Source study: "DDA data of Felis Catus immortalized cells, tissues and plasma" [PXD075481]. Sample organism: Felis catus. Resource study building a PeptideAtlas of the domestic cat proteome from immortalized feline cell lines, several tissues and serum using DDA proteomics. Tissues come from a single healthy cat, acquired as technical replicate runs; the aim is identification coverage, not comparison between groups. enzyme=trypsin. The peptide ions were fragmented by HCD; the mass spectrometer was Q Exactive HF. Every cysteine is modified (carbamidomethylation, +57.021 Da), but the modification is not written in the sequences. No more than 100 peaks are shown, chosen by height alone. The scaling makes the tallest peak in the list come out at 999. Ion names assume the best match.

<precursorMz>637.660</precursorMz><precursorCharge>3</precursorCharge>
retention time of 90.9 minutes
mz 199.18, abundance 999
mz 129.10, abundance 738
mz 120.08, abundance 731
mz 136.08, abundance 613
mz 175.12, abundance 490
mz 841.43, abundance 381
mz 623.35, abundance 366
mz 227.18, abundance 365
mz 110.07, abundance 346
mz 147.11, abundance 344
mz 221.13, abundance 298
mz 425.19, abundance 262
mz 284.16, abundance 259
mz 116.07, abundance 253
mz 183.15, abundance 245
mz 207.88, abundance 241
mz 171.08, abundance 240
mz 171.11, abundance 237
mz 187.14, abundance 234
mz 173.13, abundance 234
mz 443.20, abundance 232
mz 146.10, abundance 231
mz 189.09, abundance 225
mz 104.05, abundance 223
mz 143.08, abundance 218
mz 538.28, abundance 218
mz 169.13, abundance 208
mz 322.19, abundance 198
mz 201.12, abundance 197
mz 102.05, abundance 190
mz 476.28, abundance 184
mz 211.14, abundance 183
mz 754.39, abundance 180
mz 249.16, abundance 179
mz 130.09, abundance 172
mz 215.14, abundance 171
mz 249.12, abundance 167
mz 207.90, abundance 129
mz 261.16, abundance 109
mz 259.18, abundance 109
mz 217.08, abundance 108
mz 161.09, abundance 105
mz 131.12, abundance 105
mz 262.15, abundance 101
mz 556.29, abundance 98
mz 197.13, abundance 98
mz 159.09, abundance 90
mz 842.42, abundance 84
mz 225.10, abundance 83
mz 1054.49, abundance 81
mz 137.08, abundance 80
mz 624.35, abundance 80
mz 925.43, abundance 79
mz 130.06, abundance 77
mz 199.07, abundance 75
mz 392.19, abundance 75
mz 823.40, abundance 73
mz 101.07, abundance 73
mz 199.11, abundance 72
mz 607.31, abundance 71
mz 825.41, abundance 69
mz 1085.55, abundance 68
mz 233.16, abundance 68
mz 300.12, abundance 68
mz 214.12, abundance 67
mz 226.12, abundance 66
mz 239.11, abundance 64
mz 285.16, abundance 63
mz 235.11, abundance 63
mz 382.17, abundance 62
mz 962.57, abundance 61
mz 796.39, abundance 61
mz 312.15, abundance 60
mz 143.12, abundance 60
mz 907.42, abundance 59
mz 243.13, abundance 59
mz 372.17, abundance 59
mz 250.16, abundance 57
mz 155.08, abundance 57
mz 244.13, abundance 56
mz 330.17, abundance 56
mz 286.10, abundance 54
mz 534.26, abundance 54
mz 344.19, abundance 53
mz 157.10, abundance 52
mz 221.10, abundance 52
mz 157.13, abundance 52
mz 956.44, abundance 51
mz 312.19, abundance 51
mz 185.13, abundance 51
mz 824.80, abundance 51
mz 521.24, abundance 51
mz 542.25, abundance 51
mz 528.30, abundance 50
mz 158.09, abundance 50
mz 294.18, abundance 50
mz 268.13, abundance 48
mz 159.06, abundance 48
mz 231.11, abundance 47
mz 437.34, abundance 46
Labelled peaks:
147.11,y1 +K
261.16,y2 +N
392.19,y3 +M
521.24,y4 +E
796.39,y6 +FK
925.43,y7 +E
1054.49,y8 +E
227.18,b2 +LI
129.10,y1-H2O
130.09,y1-NH3
244.13,y2-NH3
907.42,y7-H2O
199.18,a2
330.17,int DTL
102.05,E immonium
104.05,M immonium
120.08,F immonium
ID: LILSTDTLEEFKEMNK (95%)
Theoretical neutral mass: 1909.9707 Da
Matched intensity: 28%
Bonds covered: 8 of 15
Observed mass: 1909.958 Da
Order not fixed by the main ion series: L3-L8, F11-K12
Likely interfering peptide: GFHTIPSTDISMFTLSR, charge 3, m/z 637.32; its peaks: y1 175.12, y2 262.15, b4 443.20, y4 476.28, b5 556.29, y5 623.35, y6 754.39, b8 841.43